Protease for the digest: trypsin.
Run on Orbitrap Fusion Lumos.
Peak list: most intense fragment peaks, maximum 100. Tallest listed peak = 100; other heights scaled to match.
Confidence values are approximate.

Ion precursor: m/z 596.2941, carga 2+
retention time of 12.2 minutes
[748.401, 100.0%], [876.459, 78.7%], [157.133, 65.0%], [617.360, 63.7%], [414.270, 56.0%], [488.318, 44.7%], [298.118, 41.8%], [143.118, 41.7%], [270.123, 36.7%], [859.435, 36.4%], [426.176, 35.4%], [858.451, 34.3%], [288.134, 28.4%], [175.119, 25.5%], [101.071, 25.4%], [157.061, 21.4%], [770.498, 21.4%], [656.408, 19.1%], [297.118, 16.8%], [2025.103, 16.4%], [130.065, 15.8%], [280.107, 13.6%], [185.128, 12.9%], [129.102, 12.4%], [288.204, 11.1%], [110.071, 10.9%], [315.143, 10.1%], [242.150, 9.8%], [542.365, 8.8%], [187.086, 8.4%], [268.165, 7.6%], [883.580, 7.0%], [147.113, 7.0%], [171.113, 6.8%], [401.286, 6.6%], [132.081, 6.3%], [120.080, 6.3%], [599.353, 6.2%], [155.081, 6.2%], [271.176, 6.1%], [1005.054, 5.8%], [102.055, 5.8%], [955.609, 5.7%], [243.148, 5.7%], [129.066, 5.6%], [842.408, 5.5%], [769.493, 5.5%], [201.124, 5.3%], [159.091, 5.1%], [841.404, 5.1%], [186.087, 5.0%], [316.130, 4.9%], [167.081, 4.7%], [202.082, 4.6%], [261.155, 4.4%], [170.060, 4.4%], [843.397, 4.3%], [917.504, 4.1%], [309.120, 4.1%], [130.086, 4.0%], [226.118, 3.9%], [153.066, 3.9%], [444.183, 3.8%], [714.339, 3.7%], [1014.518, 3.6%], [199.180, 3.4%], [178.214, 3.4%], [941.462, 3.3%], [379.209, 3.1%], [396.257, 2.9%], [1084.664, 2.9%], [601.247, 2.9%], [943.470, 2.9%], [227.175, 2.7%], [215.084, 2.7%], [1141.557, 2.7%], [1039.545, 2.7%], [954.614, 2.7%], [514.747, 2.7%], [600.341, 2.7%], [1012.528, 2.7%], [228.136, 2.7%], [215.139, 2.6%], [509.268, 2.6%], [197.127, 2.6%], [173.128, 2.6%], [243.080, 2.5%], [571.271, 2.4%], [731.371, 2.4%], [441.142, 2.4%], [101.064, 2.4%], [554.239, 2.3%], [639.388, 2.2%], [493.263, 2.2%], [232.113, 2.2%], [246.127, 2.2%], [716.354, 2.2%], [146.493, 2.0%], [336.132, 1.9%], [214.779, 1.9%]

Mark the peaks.
ion	m/z
y1+ +R	175.12
y2+ +I	288.20
y3+ +L	401.29
y4+ +S	488.32
y5+ +E	617.36
y6+ +M	748.40
y7+ +Q	876.46
b2+ +EW	316.13
b3+ +Q	444.18
y2-NH3+	271.18
y5-H2O+	599.35
y6-NH3+	731.37
y7-H2O+	858.45
y7-NH3+	859.44
b2-H2O+	298.12
b3-H2O+	426.18
a1+	102.06
a2+	288.13
int SL-CO	173.13
int LI-CO	199.18
int SL	201.12
int LI	227.18
int WQ	315.14
Imm-Q	101.07
Imm-W	159.09

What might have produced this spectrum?
EWQMESLIR (high)

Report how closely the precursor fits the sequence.
Error -1.5 ppm vs. calculated m/z 596.2950.